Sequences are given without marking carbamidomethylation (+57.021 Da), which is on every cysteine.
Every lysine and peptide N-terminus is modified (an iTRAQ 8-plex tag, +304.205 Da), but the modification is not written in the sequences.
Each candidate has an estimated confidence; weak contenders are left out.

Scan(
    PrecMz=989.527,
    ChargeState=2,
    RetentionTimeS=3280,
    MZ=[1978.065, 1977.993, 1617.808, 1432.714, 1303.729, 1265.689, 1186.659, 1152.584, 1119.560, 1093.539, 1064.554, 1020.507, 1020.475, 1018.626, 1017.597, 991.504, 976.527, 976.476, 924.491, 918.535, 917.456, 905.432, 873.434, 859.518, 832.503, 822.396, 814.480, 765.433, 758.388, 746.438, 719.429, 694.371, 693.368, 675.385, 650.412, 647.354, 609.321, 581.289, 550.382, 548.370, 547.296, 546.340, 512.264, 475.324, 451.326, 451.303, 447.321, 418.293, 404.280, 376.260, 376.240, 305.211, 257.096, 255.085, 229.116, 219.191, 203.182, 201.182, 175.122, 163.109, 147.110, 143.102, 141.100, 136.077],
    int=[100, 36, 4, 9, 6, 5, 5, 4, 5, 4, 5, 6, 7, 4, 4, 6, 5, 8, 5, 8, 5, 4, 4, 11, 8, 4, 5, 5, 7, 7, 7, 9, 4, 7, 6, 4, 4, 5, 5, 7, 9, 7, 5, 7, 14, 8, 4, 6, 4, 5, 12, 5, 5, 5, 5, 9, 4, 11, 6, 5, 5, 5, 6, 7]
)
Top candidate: AVAEALVFYYPFAGR (98%)
Formula: C89[13C]7H140N21[15N]O23 | Intensity explained: 36% | Bonds covered: 9 of 14 | Precursor neutral mass: 1977.039 Da
Fragment matches: 136.077: Y immonium | 175.122: y1 | 305.211: tag ion | 447.321: a2 | 475.324: b2 | 547.296: y5 | 675.385: b4 | 746.438: b5 | 859.518: b6 | 873.434: y7 | 1020.507: y8 | 1119.560: y9 | 1432.714: y12 | 1978.065: p

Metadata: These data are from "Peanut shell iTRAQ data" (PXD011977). The sample was sourced from Arachis hypogaea. Recorded for this sample: run type: fraction series; material: shell; extract: high-pH reversed-phase peptide fraction; itraq channels: mixed treatment conditions. The digest was prepared with trypsin. Spectra from TripleTOF 5600.